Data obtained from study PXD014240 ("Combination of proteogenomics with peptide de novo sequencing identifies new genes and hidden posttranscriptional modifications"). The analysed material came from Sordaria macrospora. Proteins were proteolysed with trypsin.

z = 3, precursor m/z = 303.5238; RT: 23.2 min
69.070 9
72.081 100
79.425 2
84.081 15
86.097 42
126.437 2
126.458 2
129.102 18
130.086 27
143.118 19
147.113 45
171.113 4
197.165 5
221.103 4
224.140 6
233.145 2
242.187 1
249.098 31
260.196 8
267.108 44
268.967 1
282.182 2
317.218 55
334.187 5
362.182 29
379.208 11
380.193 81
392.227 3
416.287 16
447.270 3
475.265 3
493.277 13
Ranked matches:
* EHIIVGLK [high, 99%]
Elemental formula: C42H73N11O11 | Monoisotopic mass: 907.5491 Da | Error: +0.5 ppm | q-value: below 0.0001 | From protein: Saccharopine dehydrogenase [NAD(+), L-lysine-forming] (SMACR_02849, A0A8S8ZV45) | Position in protein: 184-191 | Organism: Sordaria macrospora | Measured neutral mass: 907.550 Da
Peak identities: y1+ = 147.113; y2+ = 260.196; y3+ = 317.218; y4+ = 416.287; b2+ = 267.108; b3+ = 380.193; b4+ = 493.277; y1-H2O+ = 129.102; y1-NH3+ = 130.086; y2-H2O+ = 242.187; b2-H2O+ = 249.098; b3-H2O+ = 362.182; b4-H2O+ = 475.265; int(GL-CO) = 143.118; int(GL) = 171.113; imm V = 72.081; imm K-NH3 = 84.081; imm L/I = 86.097